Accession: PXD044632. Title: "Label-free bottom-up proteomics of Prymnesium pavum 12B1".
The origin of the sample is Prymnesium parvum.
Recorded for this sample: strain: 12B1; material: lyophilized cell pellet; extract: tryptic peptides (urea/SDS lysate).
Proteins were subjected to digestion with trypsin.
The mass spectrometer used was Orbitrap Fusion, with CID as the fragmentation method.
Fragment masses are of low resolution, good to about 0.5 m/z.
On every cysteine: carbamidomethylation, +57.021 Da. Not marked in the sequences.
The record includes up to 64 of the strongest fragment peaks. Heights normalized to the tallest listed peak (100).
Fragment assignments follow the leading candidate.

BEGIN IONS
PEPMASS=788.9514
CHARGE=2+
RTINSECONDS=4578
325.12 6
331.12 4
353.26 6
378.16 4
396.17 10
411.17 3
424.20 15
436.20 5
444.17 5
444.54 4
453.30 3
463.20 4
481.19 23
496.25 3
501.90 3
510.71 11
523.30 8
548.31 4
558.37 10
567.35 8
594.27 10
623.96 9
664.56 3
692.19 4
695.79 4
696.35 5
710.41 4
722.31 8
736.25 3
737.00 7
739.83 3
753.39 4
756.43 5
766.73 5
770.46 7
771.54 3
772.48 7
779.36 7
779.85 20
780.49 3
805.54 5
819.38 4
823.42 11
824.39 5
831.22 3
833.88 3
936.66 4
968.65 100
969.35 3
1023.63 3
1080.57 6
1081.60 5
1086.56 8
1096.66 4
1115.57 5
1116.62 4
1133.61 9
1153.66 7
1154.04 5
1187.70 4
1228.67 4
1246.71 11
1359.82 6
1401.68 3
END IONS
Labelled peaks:
ion	m/z
y3 +LAK	331.12
y7	772.48
y9 +PV	968.65
y10 +K	1096.66
y11 +G	1153.66
b4	353.26
b5 +A	424.20
b6 +G	481.19
b9 +KPV	805.54
b11 2+ +NT	510.71
b12 +L	1133.61
b13 +L	1246.71
b13 2+	623.96
b14 +L	1359.82
b6-H2O	463.20
b12-H2O	1115.57
b12-H2O 2+	558.37
b13-H2O	1228.67
a4	325.12
a5	396.17
a6	453.30
parent-H2O 2+	779.85
Shortlist:
  [-17.0265]-QSGPAGKPVNTLLLAK - secure, 99%
Modified residues: cyclisation to pyroglutamate on the N-terminus
Calculated monoisotopic mass: 1575.8984 Da
Precursor mass error: -6.5 ppm
Protein match: Succinate--CoA ligase [ADP-forming] subunit beta, mitochondrial (AB1Y20_012621, A0AB34IL53)
Precursor neutral mass: 1575.888 Da
Stretches of unproven order: Q1-P4, P8-V9, N10-T11, A15-K16